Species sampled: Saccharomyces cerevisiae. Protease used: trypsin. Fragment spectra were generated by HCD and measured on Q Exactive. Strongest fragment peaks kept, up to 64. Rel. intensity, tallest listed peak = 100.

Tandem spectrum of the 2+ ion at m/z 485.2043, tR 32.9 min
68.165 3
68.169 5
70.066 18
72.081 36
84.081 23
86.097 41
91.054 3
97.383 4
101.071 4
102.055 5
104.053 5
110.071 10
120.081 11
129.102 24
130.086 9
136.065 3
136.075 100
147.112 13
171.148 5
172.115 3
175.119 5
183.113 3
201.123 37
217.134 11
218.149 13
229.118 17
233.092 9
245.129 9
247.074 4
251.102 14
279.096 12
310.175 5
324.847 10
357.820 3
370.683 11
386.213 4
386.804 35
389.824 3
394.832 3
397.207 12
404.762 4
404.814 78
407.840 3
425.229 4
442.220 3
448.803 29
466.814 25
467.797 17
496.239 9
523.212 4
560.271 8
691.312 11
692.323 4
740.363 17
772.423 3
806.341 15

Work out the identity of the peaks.
imm(K-NH3) = 84.081 | imm(M) = 104.053 | y1-H2O = 129.102 | y1-NH3 = 130.086 | imm(Y) = 136.075 | y1 = 147.112 | a2 = 251.102 | b2 = 279.096 | y2 = 310.175 | y3 = 397.207 | y4 = 560.271 | y5 = 691.312 | y6 = 806.341

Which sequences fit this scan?
  YDMYSYK	99%

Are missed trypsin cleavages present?
None were missed.

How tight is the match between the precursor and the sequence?
That is an error of -1.0 ppm, since the calculated m/z is 485.2048.

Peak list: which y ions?
y1, y2, y3, y4, y5 and y6.